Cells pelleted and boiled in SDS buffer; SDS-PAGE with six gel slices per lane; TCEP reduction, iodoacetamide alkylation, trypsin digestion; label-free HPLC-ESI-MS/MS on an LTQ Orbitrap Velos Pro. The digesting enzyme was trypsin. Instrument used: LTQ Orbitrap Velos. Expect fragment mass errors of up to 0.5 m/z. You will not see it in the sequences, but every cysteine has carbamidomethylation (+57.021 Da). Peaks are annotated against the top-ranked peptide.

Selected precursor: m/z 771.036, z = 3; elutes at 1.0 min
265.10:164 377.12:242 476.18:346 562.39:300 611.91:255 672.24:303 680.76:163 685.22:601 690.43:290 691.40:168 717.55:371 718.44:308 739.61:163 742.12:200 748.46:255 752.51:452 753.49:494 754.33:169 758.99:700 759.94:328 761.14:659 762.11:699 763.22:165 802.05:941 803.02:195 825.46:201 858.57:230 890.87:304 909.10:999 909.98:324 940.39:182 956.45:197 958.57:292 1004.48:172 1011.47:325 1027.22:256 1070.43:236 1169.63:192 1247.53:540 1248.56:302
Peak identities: y8 = 956.45, y9 = 1070.43, y10 = 1169.63, y12²⁺ = 717.55, y13²⁺ = 753.49, y14²⁺ = 802.05, y15²⁺ = 858.57, y16²⁺ = 909.10, y17²⁺ = 958.57, y18²⁺ = 1027.22, y18³⁺ = 685.22, b3-H2O = 377.12, b6-H2O = 690.43, b11-H2O²⁺ = 611.91, b13³⁺ or b4-H2O = 476.18, b6-H2O 13C = 691.40
Rank 1: EQHVTIPAHQVNAEFFEEGK as its M+1 isotope, fairly high
Modified residues: none; Chemical formula: C103H152N28O33; Matched intensity: 45%; Cleavages seen: 10 of 19